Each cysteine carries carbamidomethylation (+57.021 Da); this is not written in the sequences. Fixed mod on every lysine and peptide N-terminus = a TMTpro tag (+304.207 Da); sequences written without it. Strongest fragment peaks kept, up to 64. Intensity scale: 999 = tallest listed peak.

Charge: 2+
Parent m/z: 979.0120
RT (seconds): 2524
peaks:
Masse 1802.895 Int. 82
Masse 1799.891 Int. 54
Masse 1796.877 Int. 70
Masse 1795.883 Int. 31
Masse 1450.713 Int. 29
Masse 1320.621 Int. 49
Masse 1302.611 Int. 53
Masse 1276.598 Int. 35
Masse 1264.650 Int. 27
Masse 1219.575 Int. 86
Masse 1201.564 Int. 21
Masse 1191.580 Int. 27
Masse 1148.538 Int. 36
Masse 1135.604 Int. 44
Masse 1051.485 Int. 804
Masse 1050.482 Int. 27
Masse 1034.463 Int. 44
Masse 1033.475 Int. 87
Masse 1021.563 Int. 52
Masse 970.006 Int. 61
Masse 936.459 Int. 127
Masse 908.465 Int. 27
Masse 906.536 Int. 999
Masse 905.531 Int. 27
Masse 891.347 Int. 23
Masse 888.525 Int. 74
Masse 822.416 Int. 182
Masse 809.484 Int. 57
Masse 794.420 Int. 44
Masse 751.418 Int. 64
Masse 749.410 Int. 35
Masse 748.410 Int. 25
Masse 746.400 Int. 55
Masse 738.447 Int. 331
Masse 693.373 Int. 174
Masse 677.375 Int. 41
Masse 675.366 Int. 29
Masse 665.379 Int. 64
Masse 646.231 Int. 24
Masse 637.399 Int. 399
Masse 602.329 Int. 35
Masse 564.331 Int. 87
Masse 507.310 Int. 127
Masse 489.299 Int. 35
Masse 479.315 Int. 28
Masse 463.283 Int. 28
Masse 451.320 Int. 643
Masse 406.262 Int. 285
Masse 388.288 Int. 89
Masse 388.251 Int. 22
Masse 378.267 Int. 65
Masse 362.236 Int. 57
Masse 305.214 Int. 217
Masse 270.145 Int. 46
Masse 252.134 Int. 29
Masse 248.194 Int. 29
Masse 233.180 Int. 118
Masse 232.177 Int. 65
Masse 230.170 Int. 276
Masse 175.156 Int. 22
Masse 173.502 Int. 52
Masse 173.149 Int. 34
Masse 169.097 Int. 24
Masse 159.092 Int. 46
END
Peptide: TTGEENDPATWK [confident]
PTMs: only the fixed ones
Theoretical neutral mass: 1956.0086 Da
Error: +0.4 ppm
Explained intensity: 80%
Bond coverage: 11 of 11
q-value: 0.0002
Protein: Dynamin-1-like protein (Dnm1l, O35303)
Position in protein: 78-89
Labelled peaks: imm(W) 159.092, int(PA) 169.097, int(PAT-H2O) 252.134, int(PAT) 270.145, intact tag 305.214, a1 378.267, b1 406.262, y1 451.320, a2 479.315, b2-H2O 489.299, b2 507.310, b3 564.331, y2 637.399, a4 665.379, b4-H2O 675.366, b4 693.373, y3 738.447, a5 794.420, y4 809.484, b5 822.416, y5-H2O 888.525, y5 906.536, a6 908.465, b6 936.459, precursor-H2O++ 970.006, y6 1021.563, b7-H2O 1033.475, b7-NH3 1034.463, b7 1051.485, y7 1135.604, b8 1148.538, a9 1191.580, b9-H2O 1201.564, b9 1219.575, y8 1264.650, b10-H2O 1302.611, b10 1320.621, y10 1450.713

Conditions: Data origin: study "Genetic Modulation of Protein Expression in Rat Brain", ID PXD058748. Sample species: Rattus norvegicus. Sample details: material: whole brain. Proteins were proteolysed with trypsin. The instrument was Orbitrap Fusion, and the fragmentation method was HCD.